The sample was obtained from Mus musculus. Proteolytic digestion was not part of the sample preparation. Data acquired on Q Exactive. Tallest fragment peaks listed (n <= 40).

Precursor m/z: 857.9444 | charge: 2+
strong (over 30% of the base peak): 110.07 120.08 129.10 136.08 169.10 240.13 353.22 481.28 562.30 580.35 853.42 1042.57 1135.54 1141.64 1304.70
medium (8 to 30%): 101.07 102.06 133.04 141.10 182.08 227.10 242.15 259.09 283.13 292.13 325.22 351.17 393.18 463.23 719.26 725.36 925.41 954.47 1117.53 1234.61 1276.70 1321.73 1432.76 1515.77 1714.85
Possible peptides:
- PAALQVPIHDVYQTY: 99%
PTMs: none | Chemical formula: C80H119N19O23 | Calculated monoisotopic mass: 1713.8726 Da | Backbone bonds with an ion: 11 of 14 | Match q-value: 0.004 | Protein match: RNA-binding protein 47 (Rbm47, Q91WT8) | Position in protein: 576-590 | Organism: Mus musculus | Precursor neutral mass: 1713.874 Da
Explained peaks: b3 240.13, b10 1042.57, imm. Y 136.08, b11 1141.64, b2 169.10, b5 481.28, b6 580.35, imm. H 110.07, b12 1304.70, y9 1135.54, b4 353.22, internal PIHDV 562.30, b13 1432.76, internal PIHDVY 725.36, a4 325.22, a2 141.10, y2 283.13, y1 182.08, imm. Q 101.07, y3-H2O 393.18, internal YQ 292.13, internal LQ 242.15, y10 1234.61, y7 925.41, a12 1276.70, y9-H2O 1117.53